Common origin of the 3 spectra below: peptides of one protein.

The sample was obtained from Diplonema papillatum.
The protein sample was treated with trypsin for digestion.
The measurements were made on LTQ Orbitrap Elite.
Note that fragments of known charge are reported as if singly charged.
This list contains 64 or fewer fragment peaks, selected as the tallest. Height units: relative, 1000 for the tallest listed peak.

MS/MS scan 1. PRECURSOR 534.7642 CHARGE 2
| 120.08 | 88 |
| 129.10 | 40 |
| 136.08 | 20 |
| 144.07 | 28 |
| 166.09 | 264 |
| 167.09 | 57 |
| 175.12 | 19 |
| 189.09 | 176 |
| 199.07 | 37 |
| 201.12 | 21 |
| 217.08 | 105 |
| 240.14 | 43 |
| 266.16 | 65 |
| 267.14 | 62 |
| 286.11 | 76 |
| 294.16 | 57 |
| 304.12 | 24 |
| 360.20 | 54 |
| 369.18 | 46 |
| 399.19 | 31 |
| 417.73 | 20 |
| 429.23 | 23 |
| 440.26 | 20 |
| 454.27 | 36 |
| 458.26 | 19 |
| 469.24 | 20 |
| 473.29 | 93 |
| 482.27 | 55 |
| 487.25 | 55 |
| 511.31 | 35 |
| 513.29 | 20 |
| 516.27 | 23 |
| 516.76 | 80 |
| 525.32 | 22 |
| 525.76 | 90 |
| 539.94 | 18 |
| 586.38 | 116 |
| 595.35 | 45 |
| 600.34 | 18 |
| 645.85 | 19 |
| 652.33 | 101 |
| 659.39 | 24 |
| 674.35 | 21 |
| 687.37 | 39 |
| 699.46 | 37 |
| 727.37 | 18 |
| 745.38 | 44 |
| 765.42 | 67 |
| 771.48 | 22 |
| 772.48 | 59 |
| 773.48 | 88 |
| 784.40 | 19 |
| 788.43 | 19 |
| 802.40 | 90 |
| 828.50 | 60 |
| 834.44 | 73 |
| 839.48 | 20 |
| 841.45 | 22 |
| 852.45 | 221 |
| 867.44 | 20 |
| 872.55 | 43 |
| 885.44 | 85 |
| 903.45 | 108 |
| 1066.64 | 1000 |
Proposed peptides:
1) DTSLKEAGTF (confidence 99%)
Peak assignments:
120.08 → Imm-F
166.09 → y1
189.09 → a2
199.07 → b2-H2O
201.12 → int SL
217.08 → b2
267.14 → y2
286.11 → b3-H2O
304.12 → b3
399.19 → b4-H2O
417.73 → y8-H2O++
458.26 → int SLKE
525.76 → precursor-H2O++
652.33 → y6
727.37 → b7-H2O
745.38 → b7
765.42 → y7
802.40 → b8
834.44 → y8-H2O
852.45 → y8
885.44 → b9-H2O
903.45 → b9

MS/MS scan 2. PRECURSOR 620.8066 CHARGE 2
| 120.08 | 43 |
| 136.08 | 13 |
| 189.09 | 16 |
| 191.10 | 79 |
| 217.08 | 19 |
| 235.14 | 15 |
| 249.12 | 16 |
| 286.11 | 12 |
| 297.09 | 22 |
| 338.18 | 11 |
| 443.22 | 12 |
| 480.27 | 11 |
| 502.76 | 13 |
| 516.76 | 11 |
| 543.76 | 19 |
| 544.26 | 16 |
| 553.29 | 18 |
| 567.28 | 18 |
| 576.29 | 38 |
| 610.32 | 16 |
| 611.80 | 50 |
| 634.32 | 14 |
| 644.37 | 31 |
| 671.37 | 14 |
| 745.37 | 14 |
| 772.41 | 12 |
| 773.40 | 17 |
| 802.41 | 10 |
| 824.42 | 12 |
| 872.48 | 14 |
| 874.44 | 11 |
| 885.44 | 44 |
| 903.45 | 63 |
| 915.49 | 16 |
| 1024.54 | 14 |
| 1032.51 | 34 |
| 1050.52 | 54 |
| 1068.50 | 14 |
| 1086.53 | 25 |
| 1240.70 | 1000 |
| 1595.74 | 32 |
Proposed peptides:
1) DTSLKEAGTFTA (confidence 99%)
Peak assignments:
120.08 → Imm-F
189.09 → a2
191.10 → y2
217.08 → b2
286.11 → b3-H2O
338.18 → y3
443.22 → b9-H2O++
516.76 → b10-H2O++
567.28 → y6
576.29 → b11++
611.80 → precursor-H2O++
745.37 → b7
824.42 → y8
885.44 → b9-H2O
903.45 → b9
1024.54 → y10
1032.51 → b10-H2O
1050.52 → b10

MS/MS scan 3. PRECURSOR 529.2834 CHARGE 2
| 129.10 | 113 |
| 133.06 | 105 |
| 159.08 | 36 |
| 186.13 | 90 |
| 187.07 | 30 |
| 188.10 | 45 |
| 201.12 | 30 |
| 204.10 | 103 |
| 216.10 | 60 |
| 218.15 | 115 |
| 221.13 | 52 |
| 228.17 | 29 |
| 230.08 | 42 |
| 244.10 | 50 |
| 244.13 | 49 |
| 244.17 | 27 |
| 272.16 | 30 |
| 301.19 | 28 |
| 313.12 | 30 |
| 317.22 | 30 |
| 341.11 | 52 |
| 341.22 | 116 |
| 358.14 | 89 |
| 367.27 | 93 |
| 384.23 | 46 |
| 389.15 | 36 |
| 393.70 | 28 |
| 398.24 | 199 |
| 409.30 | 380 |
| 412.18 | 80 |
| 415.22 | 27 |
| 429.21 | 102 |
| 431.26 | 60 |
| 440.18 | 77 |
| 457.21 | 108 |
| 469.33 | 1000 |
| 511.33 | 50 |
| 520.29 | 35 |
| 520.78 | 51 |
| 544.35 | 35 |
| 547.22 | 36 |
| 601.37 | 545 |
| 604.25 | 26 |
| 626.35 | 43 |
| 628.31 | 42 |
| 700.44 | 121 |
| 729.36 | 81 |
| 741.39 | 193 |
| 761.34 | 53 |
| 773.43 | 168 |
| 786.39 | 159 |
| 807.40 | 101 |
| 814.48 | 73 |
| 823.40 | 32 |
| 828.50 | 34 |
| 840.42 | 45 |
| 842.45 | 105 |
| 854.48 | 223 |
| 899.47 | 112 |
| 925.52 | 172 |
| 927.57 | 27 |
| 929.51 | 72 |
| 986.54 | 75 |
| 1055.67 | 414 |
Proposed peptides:
1) AGDNVGLNVKA (confidence 99%)
Peak assignments:
201.12 → y2-NH3
216.10 → a3
218.15 → y2
244.10 → b3
301.19 → y6++
317.22 → y3
341.11 → b4-NH3
358.14 → b4
384.23 → int NVGL
429.21 → a5
431.26 → y4
440.18 → b5-NH3
457.21 → b5
520.29 → precursor-H2O++
520.78 → precursor-NH3++
544.35 → y5
601.37 → y6
700.44 → y7
814.48 → y8
823.40 → b9-NH3
840.42 → b9
929.51 → y9
986.54 → y10

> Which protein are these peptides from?
Elongation factor 1 alpha-like protein (C1K9U9).

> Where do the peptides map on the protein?
AGDNVGLNVKA (313-323), DTSLKEAGTF (341-350), DTSLKEAGTFTA (341-352).

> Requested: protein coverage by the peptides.
In residues: 23 of 464, or 5%.